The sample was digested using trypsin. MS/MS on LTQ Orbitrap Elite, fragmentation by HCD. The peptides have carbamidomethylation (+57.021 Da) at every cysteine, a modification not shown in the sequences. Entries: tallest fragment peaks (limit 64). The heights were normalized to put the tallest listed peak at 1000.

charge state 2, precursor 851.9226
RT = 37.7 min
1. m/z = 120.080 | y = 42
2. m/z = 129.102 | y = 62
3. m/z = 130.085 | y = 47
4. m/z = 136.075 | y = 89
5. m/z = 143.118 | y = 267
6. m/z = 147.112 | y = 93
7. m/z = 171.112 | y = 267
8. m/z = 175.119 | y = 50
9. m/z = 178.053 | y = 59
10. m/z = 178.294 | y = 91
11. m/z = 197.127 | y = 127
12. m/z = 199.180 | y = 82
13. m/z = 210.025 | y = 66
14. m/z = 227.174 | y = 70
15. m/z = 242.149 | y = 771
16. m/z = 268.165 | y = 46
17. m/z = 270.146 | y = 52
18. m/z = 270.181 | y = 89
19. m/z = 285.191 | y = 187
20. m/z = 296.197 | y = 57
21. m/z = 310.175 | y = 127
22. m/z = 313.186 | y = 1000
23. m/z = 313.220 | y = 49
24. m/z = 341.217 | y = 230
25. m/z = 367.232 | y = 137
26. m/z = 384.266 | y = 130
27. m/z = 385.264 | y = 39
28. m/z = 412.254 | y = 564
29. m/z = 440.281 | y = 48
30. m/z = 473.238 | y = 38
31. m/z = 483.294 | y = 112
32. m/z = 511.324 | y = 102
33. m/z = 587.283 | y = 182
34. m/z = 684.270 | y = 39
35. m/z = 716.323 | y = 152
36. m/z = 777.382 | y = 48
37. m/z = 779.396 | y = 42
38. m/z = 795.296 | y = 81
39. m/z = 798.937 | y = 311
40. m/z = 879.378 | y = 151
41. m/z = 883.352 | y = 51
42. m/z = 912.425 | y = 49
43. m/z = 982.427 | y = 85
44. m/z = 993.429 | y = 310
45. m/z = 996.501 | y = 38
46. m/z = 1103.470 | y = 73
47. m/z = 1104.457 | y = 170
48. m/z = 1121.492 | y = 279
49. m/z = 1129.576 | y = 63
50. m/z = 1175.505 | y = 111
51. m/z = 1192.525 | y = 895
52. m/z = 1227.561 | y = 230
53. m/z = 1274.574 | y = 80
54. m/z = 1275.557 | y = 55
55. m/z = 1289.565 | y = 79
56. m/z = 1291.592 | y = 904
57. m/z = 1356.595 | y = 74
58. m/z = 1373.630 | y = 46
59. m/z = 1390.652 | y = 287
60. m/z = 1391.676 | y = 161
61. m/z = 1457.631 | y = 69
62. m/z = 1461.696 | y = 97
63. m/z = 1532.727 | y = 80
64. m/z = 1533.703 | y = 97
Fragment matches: y1-H2O (129.102) | y1-NH3 (130.085) | Imm-Y (136.075) | a2 (143.118) | y1 (147.112) | b2 (171.112) | b3 (242.149) | int AVV (270.181) | a4 (285.191) | y2 (310.175) | b4 (313.186) | int VAAV (341.217) | b5 (412.254) | y3 (473.238) | b6 (511.324) | y4 (587.283) | y5 (716.323) | y6 (879.378) | y7 (993.429) | y8-H2O (1103.470) | y8-NH3 (1104.457) | y8 (1121.492) | y9-NH3 (1175.505) | y9 (1192.525) | y10-NH3 (1274.574) | y10 (1291.592) | y11-NH3 (1373.630) | y11 (1390.652) | y12 (1461.696) | y13 (1532.727)
Call: AVAAVVAQNYENYYK
Match confidence: very strong
Other possibilities: none
Modifications: none
Calculated monoisotopic mass: 1701.8362 Da
Intensity explained: 73%
Backbone bonds with an ion: 13 of 14
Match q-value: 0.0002
Measured neutral mass: 1701.831 Da